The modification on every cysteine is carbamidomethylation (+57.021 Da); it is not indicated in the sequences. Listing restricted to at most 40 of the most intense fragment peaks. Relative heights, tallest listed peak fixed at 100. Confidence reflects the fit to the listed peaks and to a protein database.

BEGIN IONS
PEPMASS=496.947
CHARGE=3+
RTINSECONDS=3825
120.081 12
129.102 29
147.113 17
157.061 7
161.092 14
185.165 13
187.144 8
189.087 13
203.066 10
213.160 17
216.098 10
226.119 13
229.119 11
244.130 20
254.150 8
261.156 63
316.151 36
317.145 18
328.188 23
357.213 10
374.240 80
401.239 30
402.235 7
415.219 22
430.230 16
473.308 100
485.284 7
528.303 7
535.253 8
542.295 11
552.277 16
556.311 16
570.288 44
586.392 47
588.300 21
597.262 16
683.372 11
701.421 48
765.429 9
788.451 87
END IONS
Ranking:
1. TSQIGTLSDIVLNK	99%
PTMs: none
Chemical formula: C64H113N17O23
Calculated monoisotopic mass: 1487.8195 Da
Explained intensity: 82%
Peak identities: 129.102 (y1-H2O+); 147.113 (y1+); 161.092 (a2+); 185.165 (internal IV-CO); 189.087 (b2+); 203.066 (internal SD); 213.160 (internal IV); 216.098 (internal SQ); 229.119 (internal DI); 244.130 (y2-NH3+); 261.156 (y2+); 316.151 (internal LSD); 317.145 (b3+); 328.188 (internal DIV); 357.213 (y3-NH3+); 374.240 (y3+); 402.235 (a4+); 415.219 (internal SDIV); 430.230 (b4+); 473.308 (y4+); 570.288 (b6-H2O+); 586.392 (y5+); 588.300 (b6+); 683.372 (b7-H2O+); 701.421 (y6+); 788.451 (y7+)

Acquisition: Enzymatic digestion was performed using trypsin. Acquisition instrument: Orbitrap Exploris 480.